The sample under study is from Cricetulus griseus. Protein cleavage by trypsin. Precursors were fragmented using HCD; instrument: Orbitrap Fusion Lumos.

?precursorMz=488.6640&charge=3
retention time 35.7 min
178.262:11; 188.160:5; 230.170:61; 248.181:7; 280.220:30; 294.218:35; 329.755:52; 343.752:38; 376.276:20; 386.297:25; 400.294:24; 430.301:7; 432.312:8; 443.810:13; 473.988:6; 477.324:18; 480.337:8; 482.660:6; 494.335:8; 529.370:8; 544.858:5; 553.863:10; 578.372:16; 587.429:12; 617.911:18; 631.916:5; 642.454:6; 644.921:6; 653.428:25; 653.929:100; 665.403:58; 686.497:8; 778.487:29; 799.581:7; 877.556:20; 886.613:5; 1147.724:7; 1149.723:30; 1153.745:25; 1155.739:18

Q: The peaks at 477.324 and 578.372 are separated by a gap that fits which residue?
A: It works out to 101.048, which fits threonine (T) (residue mass 101.048).

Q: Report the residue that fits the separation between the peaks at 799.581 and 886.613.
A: The step is 87.032; serine (S) has residue mass 87.032 and matches it.

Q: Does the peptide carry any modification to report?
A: Yes, list a TMT 6/10/11-plex tag on the N-terminus, a TMT 6/10/11-plex tag on K1 and a TMT 6/10/11-plex tag on K7.

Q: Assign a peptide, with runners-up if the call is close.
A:
#1 (tmt)-K(tmt)VISTTK(tmt) [0.99]

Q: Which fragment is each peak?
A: 376.276 y1; 477.324 y2; 578.372 y3; 665.403 y4; 778.487 y5; 877.556 y6; 587.429 b1; 294.218 b1 2+; 686.497 b2; 343.752 b2 2+; 799.581 b3; 400.294 b3 2+; 886.613 b4; 443.810 b4 2+; 494.335 b5 2+; 544.858 b6 2+; 482.660 p-H2O 3+; 230.170 intact tag

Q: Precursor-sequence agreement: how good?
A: The error is +0.7 ppm relative to the theoretical m/z of 488.6637.